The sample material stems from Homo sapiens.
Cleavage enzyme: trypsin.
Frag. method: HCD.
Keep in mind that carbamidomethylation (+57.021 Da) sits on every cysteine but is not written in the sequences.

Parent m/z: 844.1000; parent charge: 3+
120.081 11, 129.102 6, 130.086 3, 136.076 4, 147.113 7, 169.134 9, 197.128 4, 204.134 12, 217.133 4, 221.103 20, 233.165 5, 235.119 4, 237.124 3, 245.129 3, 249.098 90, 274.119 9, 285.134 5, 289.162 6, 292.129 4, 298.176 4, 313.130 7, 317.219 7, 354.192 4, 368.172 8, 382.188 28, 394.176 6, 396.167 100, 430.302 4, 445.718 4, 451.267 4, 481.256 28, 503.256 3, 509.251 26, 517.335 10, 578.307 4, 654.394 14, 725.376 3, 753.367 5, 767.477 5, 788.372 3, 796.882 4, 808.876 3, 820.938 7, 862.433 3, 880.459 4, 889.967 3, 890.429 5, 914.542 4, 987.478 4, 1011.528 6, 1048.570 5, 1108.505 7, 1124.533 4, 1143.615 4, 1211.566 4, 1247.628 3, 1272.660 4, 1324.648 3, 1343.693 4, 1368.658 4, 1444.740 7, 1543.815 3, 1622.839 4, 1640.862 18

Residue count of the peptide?
Peptide length = 22 residues.

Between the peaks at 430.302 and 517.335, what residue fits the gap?
That is a gap of 87.033, so it matches serine (S) (residue mass 87.032).

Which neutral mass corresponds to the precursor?
The calculation (m/z − 1.00728) × 3 returns 2529.278 Da.

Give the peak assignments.
147.113 y1, 204.134 y2, 317.219 y3, 430.302 y4, 517.335 y5, 654.394 y6, 767.477 y7, 914.542 y8, 1143.615 y10, 1272.660 y11, 1343.693 y12, 1444.740 y13, 1543.815 y14, 1640.862 y15, 820.938 y15^2, 1011.528 y18^2, 249.098 b2, 396.167 b3, 509.251 b4, 753.367 b6, 890.429 b7, 445.718 b7^2, 987.478 b8, 808.876 b14^2, 129.102 y1-18, 130.086 y1-17, 880.459 y16-18^2, 221.103 a2, 368.172 a3, 481.256 a4, 725.376 a6, 862.433 a7, 169.134 internal-PV-28, 197.128 internal-PV, 217.133 internal-PF-28, 235.119 internal-HP, 245.129 internal-PF, 285.134 internal-HF, 298.176 internal-PVT, 382.188 internal-PFH, 451.267 internal-LHSL, 578.307 internal-PFHPV, 120.081 Imm-F

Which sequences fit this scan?
(-17.03)-QHFIPFHPVTAENDFLHSLLGK [0.99]

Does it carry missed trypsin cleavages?
No missed cleavages.